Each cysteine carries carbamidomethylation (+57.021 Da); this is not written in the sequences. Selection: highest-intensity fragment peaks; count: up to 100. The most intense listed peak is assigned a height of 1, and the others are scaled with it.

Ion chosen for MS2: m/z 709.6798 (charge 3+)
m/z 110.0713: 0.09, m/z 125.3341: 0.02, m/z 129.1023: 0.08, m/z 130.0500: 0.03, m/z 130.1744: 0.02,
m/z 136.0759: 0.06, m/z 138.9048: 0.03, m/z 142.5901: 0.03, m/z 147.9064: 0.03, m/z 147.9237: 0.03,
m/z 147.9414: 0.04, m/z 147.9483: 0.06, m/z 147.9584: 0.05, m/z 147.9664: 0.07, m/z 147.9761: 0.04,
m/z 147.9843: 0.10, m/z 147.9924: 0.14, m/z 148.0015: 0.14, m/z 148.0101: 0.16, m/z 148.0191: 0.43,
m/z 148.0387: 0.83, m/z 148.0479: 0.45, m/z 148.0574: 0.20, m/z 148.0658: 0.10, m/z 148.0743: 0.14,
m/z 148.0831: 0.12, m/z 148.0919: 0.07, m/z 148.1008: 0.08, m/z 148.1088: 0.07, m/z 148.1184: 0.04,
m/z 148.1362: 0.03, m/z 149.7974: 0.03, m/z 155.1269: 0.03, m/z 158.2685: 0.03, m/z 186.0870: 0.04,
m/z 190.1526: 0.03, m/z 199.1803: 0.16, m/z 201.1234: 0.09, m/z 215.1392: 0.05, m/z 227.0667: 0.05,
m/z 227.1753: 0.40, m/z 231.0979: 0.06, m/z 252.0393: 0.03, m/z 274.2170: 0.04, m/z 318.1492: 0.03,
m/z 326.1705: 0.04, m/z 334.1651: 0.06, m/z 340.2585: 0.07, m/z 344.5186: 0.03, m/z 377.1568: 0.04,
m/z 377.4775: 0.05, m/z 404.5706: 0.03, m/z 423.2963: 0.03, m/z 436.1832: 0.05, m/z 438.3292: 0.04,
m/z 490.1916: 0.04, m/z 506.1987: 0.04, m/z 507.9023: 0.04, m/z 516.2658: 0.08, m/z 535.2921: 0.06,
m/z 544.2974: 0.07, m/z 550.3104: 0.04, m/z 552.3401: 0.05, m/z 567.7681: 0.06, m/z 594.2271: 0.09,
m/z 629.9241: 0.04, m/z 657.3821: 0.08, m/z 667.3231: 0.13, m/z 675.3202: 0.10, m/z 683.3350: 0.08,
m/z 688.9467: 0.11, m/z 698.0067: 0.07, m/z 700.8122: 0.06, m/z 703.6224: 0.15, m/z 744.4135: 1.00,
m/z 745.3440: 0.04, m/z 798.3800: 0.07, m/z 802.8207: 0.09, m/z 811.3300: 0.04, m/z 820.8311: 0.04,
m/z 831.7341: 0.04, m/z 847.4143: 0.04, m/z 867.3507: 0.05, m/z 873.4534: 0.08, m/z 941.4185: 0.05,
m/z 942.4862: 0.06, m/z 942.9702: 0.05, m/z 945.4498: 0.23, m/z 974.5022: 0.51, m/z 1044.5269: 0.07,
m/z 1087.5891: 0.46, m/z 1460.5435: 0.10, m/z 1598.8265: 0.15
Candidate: QDGPMPK[Label:13C(6)15N(2)]PHSVSLNDTETR[Label:13C(6)15N(4)], weak
Precursor neutral mass: 2126.018 Da
Peaks accounted for: H immonium = 110.0713; b2-NH3 = 227.0667; y4 = 516.2658; y12++ = 683.3350; y6 = 745.3440; y17++ = 942.4862; y8 = 945.4498; y9 = 1044.5269; y14 = 1598.8265

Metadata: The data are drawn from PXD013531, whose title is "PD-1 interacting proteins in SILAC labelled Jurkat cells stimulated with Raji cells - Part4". This sample is of Homo sapiens origin. Recorded for this sample: strain: Jurkat T cells with heavy-labelled Raji B cells; material: PD-1-OST affinity-purified complexes from cell lysate; extract: Strep-Tactin affinity purification. Protein digestion was performed with trypsin. Tandem mass spectra were obtained on Orbitrap Fusion Lumos. Fragment m/z values are singly charged equivalents where a charge could be assigned, and as recorded otherwise.